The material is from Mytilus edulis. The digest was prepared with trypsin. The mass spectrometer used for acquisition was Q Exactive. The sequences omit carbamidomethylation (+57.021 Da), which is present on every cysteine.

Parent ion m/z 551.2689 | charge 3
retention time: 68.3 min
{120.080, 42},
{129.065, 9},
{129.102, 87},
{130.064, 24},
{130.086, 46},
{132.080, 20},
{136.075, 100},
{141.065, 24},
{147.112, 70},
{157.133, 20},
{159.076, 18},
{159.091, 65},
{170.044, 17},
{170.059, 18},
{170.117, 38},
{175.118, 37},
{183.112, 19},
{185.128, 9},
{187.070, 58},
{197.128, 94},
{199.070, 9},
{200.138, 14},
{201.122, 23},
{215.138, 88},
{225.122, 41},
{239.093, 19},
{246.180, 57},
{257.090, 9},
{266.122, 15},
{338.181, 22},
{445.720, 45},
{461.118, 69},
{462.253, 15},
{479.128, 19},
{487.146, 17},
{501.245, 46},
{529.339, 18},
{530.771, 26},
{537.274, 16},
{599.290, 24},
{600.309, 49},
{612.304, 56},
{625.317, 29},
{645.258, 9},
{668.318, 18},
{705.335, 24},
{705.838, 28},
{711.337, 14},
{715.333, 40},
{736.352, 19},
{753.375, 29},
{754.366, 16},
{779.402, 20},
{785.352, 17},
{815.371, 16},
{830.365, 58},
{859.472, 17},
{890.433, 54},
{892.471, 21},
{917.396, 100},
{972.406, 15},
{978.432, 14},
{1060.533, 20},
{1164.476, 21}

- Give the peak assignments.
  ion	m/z
y(1)	147.112
y(2)	246.180
y(4)	462.253
y(5)	625.317
y(6)	753.375
y(7)	890.433
y(7)^2	445.720
y(9)	1060.533
y(9)^2	530.771
y(10)^2	612.304
y(12)^2	705.335
y(1)-H2O	129.102
y(1)-NH3	130.086
y(6)-NH3	736.352
b(2)-H2O	225.122
a(2)	215.138
immonium Y	136.075
y(12)^2+i	705.838

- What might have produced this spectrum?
  ELGEYGLHQYSEVK
Confidence: 0.99

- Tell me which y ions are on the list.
  y1, y2, y4, y5, y6, y7, y9, y10 and y12.